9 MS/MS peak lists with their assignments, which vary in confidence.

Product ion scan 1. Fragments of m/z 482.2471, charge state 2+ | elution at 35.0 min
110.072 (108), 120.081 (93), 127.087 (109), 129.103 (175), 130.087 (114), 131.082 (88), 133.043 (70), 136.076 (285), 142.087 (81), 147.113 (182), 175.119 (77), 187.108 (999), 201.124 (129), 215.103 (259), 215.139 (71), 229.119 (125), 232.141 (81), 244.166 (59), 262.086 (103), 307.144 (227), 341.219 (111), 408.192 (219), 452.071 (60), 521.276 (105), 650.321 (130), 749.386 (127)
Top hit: DVVEITC(+57.02)K - 0.99
Calculated mass: 962.4743 Da
Explained intensity: 72%
From protein: Complement C1s subcomponent (C1S, A0A9L0SXE9)
Position in protein: 336-343
Fragment matches:
| m/z | ion |
|---|---|
| 147.113 | y1 |
| 307.144 | y2 |
| 408.192 | y3 |
| 521.276 | y4 |
| 650.321 | y5 |
| 749.386 | y6 |
| 215.103 | b2 |
| 129.103 | y1-H2O |
| 130.087 | y1-NH3 |
| 187.108 | a2 |
| 201.124 | internal VE-CO |
| 215.139 | internal IT |
| 229.119 | internal VE |
| 262.086 | internal TC(+57.02) |
| 133.043 | immonium C(cam) |

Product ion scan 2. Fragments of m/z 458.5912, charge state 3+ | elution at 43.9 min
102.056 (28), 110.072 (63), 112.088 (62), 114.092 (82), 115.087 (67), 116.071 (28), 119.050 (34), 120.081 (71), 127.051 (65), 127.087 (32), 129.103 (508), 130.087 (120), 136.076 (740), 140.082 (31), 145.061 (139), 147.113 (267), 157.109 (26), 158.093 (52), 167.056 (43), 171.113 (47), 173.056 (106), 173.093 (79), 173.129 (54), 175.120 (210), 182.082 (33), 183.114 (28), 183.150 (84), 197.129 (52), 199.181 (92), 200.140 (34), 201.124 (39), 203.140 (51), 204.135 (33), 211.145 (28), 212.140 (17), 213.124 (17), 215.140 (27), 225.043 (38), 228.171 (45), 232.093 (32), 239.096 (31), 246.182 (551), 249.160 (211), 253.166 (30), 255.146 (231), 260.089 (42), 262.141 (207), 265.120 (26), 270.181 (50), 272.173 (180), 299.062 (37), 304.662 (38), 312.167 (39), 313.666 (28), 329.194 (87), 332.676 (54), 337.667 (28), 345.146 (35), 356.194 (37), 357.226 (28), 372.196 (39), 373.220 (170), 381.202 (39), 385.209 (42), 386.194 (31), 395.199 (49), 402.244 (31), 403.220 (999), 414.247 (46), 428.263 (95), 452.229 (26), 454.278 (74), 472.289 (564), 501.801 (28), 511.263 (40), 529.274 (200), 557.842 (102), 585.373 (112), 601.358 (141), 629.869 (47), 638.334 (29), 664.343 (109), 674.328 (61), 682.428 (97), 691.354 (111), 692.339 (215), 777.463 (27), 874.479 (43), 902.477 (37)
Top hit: KTGKGIPGSGNTTR - 0.90
Calculated mass: 1372.7423 Da
Explained intensity: 18%
From protein: Thymocyte selection associated family member 2 (THEMIS2, F6VWQ7)
Position in protein: 18-31
Fragment matches:
| m/z | ion |
|---|---|
| 175.120 | y1 |
| 692.339 | y7 |
| 395.199 | y8 2+ |
| 902.477 | y9 |
| 472.289 | b5 |
| 585.373 | b6 |
| 682.428 | b7 |
| 157.109 | y1-H2O |
| 158.093 | y1-NH3 |
| 674.328 | y7-H2O |
| 337.667 | y7-H2O 2+ |
| 386.194 | y8-H2O 2+ |
| 212.140 | b2-H2O |
| 213.124 | b2-NH3 |
| 454.278 | b5-H2O |
| 112.088 | immonium R-NH3 |

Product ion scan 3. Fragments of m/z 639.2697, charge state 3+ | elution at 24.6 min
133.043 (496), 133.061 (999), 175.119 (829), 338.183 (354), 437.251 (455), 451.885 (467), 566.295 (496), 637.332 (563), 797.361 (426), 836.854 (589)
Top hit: DQDNDRSSSNC(+57.02)AEVYR - 0.90
Calculated mass: 1914.7762 Da
Explained intensity: 74%
From protein: Fibrinogen C-terminal domain-containing protein (A0A3Q2GS38)
Position in protein: 153-168
Fragment matches:
| m/z | ion |
|---|---|
| 175.119 | y1 |
| 338.183 | y2 |
| 437.251 | y3 |
| 566.295 | y4 |
| 637.332 | y5 |
| 797.361 | y6 |
| 836.854 | y14 2+ |
| 133.043 | immonium C(cam) |

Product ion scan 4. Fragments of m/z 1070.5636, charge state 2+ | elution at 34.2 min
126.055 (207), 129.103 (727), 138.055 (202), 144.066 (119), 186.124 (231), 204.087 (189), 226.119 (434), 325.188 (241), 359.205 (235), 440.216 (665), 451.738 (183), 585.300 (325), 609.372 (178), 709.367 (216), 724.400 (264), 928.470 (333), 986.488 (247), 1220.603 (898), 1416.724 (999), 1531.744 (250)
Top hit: VGKPQVDPVPHGTGSVPESPR - 0.90
Calculated mass: 2139.1073 Da
Explained intensity: 84%
Fragment matches:
| m/z | ion |
|---|---|
| 359.205 | y3 |
| 585.300 | y5 |
| 986.488 | y10 |
| 1220.603 | y12 |
| 1416.724 | y14 |
| 1531.744 | y15 |
| 928.470 | y18 2+ |
| 609.372 | b6 |
| 724.400 | b7 |
| 129.103 | a2 |
| 186.124 | internal GK |
| 226.119 | internal PQ |
| 325.188 | internal PQV |
| 440.216 | internal PQVD |

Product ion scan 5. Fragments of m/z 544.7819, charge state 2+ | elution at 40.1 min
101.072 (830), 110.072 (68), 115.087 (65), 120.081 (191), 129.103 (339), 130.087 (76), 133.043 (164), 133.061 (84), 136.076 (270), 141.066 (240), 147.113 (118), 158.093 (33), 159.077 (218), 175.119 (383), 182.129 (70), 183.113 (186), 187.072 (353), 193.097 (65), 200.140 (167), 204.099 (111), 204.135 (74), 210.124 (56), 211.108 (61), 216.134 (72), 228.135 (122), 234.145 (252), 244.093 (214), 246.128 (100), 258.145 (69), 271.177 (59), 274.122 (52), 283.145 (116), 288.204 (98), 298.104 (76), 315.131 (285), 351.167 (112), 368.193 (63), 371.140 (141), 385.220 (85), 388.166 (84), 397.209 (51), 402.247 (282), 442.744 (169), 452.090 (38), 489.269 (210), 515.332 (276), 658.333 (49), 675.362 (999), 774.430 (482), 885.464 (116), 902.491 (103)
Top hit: ADQVC(+57.02)INLR - 0.99
Calculated mass: 1087.5444 Da
Explained intensity: 63%
From protein: EGF-containing fibulin-like extracellular matrix protein 1 (EFEMP1, F6PVG3)
Position in protein: 307-315
Fragment matches:
| m/z | ion |
|---|---|
| 175.119 | y1 |
| 288.204 | y2 |
| 402.247 | y3 |
| 515.332 | y4 |
| 675.362 | y5 |
| 774.430 | y6 |
| 902.491 | y7 |
| 187.072 | b2 |
| 315.131 | b3 |
| 158.093 | y1-NH3 |
| 271.177 | y2-NH3 |
| 385.220 | y3-NH3 |
| 658.333 | y5-NH3 |
| 885.464 | y7-NH3 |
| 298.104 | b3-NH3 |
| 159.077 | a2 |
| 200.140 | internal QV-CO |
| 228.135 | internal QV |
| 244.093 | internal DQ |
| 246.128 | internal C(+57.02)I-CO |
| 274.122 | internal C(+57.02)I |
| 388.166 | internal QVC(+57.02) |
| 101.072 | immonium Q |
| 133.043 | immonium C(cam) |

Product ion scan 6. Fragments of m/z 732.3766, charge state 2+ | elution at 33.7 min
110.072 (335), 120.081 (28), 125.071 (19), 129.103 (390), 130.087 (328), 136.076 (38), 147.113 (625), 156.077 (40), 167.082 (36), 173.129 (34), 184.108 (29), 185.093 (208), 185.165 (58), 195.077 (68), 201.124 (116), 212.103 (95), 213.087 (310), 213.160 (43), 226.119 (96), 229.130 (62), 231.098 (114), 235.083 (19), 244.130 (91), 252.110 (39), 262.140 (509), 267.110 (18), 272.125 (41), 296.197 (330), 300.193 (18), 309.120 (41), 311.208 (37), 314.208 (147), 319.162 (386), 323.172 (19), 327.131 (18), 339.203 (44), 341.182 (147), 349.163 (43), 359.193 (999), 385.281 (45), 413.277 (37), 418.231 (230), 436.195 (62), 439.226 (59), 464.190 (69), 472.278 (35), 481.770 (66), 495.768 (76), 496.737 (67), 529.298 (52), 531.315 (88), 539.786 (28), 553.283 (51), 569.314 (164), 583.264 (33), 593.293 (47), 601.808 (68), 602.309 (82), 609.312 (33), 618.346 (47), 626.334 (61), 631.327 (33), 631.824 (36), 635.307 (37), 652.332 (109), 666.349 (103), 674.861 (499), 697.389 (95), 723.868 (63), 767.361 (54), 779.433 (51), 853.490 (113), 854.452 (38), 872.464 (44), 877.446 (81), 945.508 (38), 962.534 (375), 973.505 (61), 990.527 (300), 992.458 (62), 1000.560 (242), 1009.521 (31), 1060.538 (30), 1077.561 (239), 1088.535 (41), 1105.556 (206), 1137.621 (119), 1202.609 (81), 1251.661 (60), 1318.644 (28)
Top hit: DPNHFRPAGLPDK - 0.99
Calculated mass: 1462.7317 Da
Explained intensity: 67%
From protein: Serum amyloid A protein (LOC102150143, F6ZPQ6)
Position in protein: 115-127
Fragment matches:
| m/z | ion |
|---|---|
| 147.113 | y1 |
| 262.140 | y2 |
| 359.193 | y3 |
| 472.278 | y4 |
| 529.298 | y5 |
| 697.389 | y7 |
| 853.490 | y8 |
| 1000.560 | y9 |
| 1137.621 | y10 |
| 569.314 | y10 2+ |
| 1251.661 | y11 |
| 626.334 | y11 2+ |
| 674.861 | y12 2+ |
| 213.087 | b2 |
| 327.131 | b3 |
| 464.190 | b4 |
| 767.361 | b6 |
| 496.737 | b9 2+ |
| 1105.556 | b10 |
| 553.283 | b10 2+ |
| 1202.609 | b11 |
| 601.808 | b11 2+ |
| 129.103 | y1-H2O |
| 130.087 | y1-NH3 |
| 244.130 | y2-H2O |
| 341.182 | y3-H2O |
| 666.349 | y12-NH3 2+ |
| 195.077 | b2-H2O |
| 309.120 | b3-H2O |
| 1088.535 | b10-NH3 |
| 593.293 | b11-NH3 2+ |
| 185.093 | a2 |
| 436.195 | a4 |
| 1077.561 | a10 |
| 723.868 | parent-NH3 2+ |
| 184.108 | internal PN-CO |
| 212.103 | internal PN |
| 226.119 | internal PAG |
| 252.110 | internal NH |
| 339.203 | internal PAGL |
| 349.163 | internal PNH |
| 652.332 | internal PNHFR |
| 110.072 | immonium H |
| 120.081 | immonium F |
| 602.309 | b11 2+ iso1 |

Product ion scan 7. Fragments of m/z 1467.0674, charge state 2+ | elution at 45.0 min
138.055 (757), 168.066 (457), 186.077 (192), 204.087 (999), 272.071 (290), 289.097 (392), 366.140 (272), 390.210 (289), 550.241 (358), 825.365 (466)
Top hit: QC(+57.02)VPTEAC(+57.02)EEVEDDC(+57.02)GNDFQC(+57.02)GTGR - 0.60
Fragment matches:
| m/z | ion |
|---|---|
| 390.210 | y4 |
| 550.241 | y5 |
| 825.365 | y7 |
| 289.097 | b2 |
| 272.071 | b2-NH3 |

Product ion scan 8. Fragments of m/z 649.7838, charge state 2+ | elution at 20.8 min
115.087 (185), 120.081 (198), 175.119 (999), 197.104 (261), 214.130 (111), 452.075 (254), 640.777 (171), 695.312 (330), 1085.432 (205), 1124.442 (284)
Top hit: GRC(+57.02)TEGFNSDR - 0.90
Calculated mass: 1297.5469 Da
Explained intensity: 85%
From protein: Vitronectin (VTN, F6V881)
Position in protein: 26-36
Fragment matches:
| m/z | ion |
|---|---|
| 175.119 | y1 |
| 695.312 | y6 |
| 1085.432 | y9 |
| 214.130 | b2 |
| 1124.442 | b10 |
| 197.104 | b2-NH3 |
| 640.777 | parent-H2O 2+ |
| 120.081 | immonium F |

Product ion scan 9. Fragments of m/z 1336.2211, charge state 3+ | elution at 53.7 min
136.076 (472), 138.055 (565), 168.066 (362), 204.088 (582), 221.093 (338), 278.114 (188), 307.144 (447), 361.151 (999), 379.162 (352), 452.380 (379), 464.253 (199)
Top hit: YGGTIC(+57.02)SGDVWDQASC(+57.02)HSPASC(+57.02)LQQAQC(+57.02)GQDFQC(+57.02)K - 0.60
Fragment matches:
| m/z | ion |
|---|---|
| 307.144 | y2 |
| 221.093 | b2 |
| 278.114 | b3 |
| 379.162 | b4 |
| 361.151 | b4-H2O |
| 136.076 | immonium Y |

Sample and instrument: Biological source: Equus caballus. The digest was prepared with trypsin. Acquisition instrument: Q Exactive.